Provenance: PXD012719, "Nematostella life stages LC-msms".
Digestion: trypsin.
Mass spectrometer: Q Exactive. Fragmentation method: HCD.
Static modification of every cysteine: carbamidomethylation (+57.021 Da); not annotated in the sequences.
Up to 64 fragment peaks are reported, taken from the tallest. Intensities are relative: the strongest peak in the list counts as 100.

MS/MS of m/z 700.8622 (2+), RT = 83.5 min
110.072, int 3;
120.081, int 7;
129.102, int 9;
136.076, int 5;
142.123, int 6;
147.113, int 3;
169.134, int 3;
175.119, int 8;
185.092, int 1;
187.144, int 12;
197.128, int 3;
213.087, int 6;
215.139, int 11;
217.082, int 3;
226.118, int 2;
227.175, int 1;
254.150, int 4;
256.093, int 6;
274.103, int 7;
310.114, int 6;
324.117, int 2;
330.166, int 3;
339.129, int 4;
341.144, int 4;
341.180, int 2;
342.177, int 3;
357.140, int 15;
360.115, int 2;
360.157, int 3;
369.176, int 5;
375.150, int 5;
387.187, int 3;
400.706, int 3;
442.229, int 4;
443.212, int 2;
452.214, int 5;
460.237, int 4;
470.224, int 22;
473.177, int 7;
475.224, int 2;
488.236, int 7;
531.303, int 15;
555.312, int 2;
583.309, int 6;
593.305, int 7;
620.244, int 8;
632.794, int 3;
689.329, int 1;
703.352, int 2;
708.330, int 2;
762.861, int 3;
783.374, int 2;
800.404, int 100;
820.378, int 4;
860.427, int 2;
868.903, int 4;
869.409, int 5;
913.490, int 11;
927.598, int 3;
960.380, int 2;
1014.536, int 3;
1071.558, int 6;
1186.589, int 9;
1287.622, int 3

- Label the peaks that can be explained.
  y1 (175.119) | a2 (187.144) | b2-H2O (197.128) | b2 (215.139) | internal TD (217.082) | internal TDG-H2O (256.093) | internal TDG (274.103) | b3 (330.166) | b4-H2O (369.176) | internal TDGT (375.150) | b4 (387.187) | y7 2+ (400.706) | a5 (460.237) | b5-H2O (470.224) | b5 (488.236) | y4 (531.303) | b6-H2O (583.309) | y6 (703.352) | y7-NH3 (783.374) | y7 (800.404) | y8 (913.490) | y9 (1014.536) | y10 (1071.558) | y11 (1186.589) | y12 (1287.622)

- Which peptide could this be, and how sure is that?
    ITDGTIPGDVAWR | almost certain, 99%